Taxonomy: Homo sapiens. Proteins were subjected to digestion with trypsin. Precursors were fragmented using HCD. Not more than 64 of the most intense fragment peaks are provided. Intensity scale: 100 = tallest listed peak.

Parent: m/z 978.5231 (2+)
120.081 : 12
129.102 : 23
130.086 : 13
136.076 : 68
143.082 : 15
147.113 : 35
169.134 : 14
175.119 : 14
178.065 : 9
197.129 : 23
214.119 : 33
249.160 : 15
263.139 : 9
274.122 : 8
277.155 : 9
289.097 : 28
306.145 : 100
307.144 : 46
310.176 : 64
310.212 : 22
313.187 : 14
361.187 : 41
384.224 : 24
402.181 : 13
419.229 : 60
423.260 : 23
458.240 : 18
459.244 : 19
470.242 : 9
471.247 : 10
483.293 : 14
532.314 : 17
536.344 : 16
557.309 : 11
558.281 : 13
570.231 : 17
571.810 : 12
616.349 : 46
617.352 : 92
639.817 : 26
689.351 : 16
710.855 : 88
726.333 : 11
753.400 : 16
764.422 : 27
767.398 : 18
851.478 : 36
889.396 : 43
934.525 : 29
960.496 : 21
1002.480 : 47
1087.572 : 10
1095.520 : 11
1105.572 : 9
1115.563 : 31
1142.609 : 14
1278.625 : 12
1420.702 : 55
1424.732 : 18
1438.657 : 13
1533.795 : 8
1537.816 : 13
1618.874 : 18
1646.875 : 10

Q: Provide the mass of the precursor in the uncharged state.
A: That works out to 1955.032 Da: (m/z − 1.00728) × 2.

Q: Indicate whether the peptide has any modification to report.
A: Yes. To be listed: carbamylation on the N-terminus.

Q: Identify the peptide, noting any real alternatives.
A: [Carbamyl]-VYLLYRPGHYDILYK (very high)

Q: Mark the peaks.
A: 147.113 y1, 310.176 y2, 423.260 y3, 536.344 y4, 1105.572 y9, 1424.732 y11, 1537.816 y12, 143.082 b1, 306.145 b2, 419.229 b3, 532.314 b4, 851.478 b6, 1142.609 b9, 571.810 b9²⁺, 1420.702 b11, 710.855 b11²⁺, 1533.795 b12, 767.398 b12²⁺, 1646.875 b13, 129.102 y1-H2O, 130.086 y1-NH3, 1618.874 a13, 249.160 int YL-CO, 277.155 int YL, 570.231 int PGHYD, 136.076 imm Y

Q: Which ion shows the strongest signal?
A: It is b2 at m/z 306.145: the first 2 residues (VY), charge 1+.

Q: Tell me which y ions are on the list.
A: y1, y2, y3, y4, y9, y11 and y12.

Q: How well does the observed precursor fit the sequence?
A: Calculated m/z: 978.5225; error: +0.6 ppm.